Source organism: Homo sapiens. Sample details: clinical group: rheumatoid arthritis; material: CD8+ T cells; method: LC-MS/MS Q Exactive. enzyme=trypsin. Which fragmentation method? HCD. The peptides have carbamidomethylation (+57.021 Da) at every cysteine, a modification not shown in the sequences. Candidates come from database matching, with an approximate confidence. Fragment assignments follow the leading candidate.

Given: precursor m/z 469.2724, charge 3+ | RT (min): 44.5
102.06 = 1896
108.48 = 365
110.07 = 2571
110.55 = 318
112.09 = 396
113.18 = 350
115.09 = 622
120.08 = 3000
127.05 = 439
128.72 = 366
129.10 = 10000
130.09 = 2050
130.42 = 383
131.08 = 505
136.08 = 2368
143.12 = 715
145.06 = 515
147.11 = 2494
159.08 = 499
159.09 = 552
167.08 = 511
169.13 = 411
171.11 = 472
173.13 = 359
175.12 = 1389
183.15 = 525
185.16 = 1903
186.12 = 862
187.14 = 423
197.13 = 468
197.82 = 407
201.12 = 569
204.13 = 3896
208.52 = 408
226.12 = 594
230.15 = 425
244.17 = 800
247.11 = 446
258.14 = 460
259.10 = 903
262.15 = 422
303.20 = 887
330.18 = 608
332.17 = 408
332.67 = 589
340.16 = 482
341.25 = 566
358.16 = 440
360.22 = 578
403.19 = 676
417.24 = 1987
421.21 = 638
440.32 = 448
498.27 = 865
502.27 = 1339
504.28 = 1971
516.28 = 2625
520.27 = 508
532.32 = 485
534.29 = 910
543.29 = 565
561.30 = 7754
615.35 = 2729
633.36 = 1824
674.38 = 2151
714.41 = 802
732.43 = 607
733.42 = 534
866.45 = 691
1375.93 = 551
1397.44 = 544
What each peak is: y1 at 147.11, y2 at 204.13, y3 at 303.20, y4 at 360.22, y5 at 417.24, y6 at 504.28, y7 at 561.30, y8 at 674.38, b3 at 421.21, b4 at 534.29, b5 at 633.36, b6 at 732.43, y1-H2O at 129.10, y1-NH3 at 130.09, y2-H2O at 186.12, y7-H2O at 543.29, b3-H2O at 403.19, b4-H2O at 516.28, b5-H2O at 615.35, b6-H2O at 714.41, a1 at 102.06, internal-GS-H2O at 127.05, internal-LG-CO at 143.12, internal-GS at 145.06, internal-LG at 171.11, internal-LGS at 258.14, internal-GSGG at 259.10, internal-KLV at 341.25, internal-KLVV at 440.32, Imm-Y at 136.08
Top hit: EYKLVVLGSGGVGK
P(correct): 0.99
Mods: none
Error: -1.6 ppm
Matched intensity: 66%
Cleavages seen: 11 of 13